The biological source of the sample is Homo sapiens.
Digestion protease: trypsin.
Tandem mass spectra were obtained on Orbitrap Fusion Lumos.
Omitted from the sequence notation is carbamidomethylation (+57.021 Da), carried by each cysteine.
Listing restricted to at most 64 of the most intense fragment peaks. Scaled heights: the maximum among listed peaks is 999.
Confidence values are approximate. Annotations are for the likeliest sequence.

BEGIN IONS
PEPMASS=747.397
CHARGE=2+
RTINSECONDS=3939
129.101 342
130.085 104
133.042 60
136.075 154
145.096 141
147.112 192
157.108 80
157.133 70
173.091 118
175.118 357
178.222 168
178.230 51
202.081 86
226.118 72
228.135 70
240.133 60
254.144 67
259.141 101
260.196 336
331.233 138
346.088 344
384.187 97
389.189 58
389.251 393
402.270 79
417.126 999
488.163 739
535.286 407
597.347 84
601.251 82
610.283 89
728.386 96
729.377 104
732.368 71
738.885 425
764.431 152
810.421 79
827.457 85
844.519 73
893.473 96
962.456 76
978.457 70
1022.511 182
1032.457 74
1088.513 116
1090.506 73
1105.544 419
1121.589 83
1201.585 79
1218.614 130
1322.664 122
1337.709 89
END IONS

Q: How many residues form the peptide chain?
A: Residues: 14.

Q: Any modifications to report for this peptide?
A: No reportable modification.

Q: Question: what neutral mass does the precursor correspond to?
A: Using (m/z − 1.00728) × 2, the mass is 1492.779 Da.

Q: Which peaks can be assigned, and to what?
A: Imm-Y 136.075 | y1-H2O 157.108 | y1 175.118 | y2-NH3 259.141 | y3 389.251 | b7 597.347 | b8 728.386 | p-NH3^2 738.885 | b9-NH3 810.421 | b9 827.457 | b11-NH3 1088.513 | b11 1105.544 | b12 1218.614

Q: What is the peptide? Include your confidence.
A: {"RGAAGALMVYDITR": "near certain, 99%"}

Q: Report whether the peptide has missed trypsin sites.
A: The missed-cleavage count is 1, with no cut after R1.

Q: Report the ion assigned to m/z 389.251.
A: The ion y3 gives the peak at m/z 389.251; it corresponds to the last 3 residues (ITR), charge 1+.

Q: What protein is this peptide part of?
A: Ras-related protein Rab-14 (RAB14, P61106), residues 82 to 95.